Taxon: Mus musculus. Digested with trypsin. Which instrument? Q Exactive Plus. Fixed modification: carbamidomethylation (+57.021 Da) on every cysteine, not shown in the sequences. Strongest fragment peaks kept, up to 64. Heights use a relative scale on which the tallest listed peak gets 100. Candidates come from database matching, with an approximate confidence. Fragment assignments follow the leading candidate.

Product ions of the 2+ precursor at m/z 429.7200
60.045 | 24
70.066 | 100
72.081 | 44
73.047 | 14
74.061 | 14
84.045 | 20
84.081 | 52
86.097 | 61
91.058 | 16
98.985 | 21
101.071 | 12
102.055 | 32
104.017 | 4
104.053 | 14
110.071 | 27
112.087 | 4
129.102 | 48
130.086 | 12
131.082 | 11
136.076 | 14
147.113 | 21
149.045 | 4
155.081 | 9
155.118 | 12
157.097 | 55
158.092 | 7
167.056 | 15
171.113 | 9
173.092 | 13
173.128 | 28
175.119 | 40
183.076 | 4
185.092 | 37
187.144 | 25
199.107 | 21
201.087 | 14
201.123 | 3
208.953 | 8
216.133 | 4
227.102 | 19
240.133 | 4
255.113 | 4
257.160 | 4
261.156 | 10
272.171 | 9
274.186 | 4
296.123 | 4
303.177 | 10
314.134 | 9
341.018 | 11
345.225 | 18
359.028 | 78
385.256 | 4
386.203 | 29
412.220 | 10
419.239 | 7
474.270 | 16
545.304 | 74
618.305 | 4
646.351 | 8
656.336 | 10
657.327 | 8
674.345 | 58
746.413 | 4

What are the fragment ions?
175.119: y1, 274.186: y2, 345.225: y3, 474.270: y4, 545.304: y5, 674.345: y6, 386.203: y7(2+), 185.092: b2, 314.134: b3, 158.092: y1-NH3, 257.160: y2-NH3, 656.336: y6-H2O, 296.123: b3-H2O, 60.045: a1, 157.097: a2, 171.113: AV internal, 173.092: EA-CO internal, 183.076: EA-H2O internal, 199.107: PE-CO internal, 201.087: EA internal, 227.102: PE internal, 70.066: Imm-P, 72.081: Imm-V, 84.045: Imm-E-H2O, 102.055: Imm-E, 112.087: Imm-R-NH3

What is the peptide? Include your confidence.
SPEAEAVR - 0.99

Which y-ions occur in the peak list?
y1, y2, y3, y4, y5, y6 and y7.

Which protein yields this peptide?
Spectrin beta chain (Sptbn4, Q8VIE5), residues 1582 to 1589.

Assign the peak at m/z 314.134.
m/z 314.134 = b3; the first 3 residues (SPE), charge 1+.

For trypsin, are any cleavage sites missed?
No missed sites.